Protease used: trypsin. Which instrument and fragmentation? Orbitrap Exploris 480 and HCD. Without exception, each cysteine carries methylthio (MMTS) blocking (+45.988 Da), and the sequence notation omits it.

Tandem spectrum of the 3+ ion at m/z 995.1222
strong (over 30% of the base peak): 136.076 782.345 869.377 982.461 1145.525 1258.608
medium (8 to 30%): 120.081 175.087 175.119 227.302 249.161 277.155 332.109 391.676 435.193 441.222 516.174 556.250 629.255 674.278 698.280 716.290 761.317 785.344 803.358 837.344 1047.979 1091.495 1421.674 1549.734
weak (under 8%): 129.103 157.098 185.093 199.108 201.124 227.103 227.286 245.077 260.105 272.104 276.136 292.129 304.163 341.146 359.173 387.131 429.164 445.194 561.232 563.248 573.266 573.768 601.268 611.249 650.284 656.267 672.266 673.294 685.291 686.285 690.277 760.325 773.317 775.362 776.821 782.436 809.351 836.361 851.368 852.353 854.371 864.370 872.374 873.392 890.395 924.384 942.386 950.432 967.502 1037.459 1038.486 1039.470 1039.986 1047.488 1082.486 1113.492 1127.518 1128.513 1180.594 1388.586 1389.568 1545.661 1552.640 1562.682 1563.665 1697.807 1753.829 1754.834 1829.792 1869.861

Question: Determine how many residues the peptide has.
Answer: Peptide length = 25 residues.

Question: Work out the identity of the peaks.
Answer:
175.119 y1
304.163 y2
441.222 y3
556.250 y4
685.291 y5
782.345 y6
391.676 y6(2+)
869.377 y7
435.193 y7(2+)
982.461 y8
1145.525 y9
573.266 y9(2+)
1258.608 y10
1421.674 y11
1549.734 y12
1753.829 y14
1047.488 y17(2+)
157.098 b2
359.173 b3
561.232 b5
690.277 b6
803.358 b7
890.395 b8
1562.682 b14
851.368 y7-H2O
852.353 y7-NH3
1127.518 y9-H2O
1038.486 y17-H2O(2+)
1082.486 y18-NH3(2+)
672.266 b6-H2O
785.344 b7-H2O
872.374 b8-H2O
1545.661 b14-NH3
129.103 a2
775.362 a7
185.093 int. SP
199.108 int. PE-CO
201.124 int. IS
227.103 int. PE
245.077 int. DE
249.161 int. YI-CO
260.105 int. GW(ox)
276.136 int. FQ
277.155 int. YI
292.129 int. QY
332.109 int. SDE
341.146 int. PEN
429.164 int. SPED
445.194 int. SDEI
673.294 int. PENGFQ
120.081 immonium F
136.076 immonium Y
573.768 y9(2+) isotope
1128.513 y9-H2O isotope
1754.834 y14 isotope

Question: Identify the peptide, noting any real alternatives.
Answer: VGW(ox)SDEISPENGFQYIYLSPEDHER, probability 0.90

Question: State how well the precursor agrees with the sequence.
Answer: Taking 995.1175 as the calculated m/z, the error equals +4.7 ppm.

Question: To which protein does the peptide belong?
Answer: Acetyl-CoA carboxylase 1 (ACC1, Q38970), residues 1654 to 1678 (not unique: other genes encoding it, 3).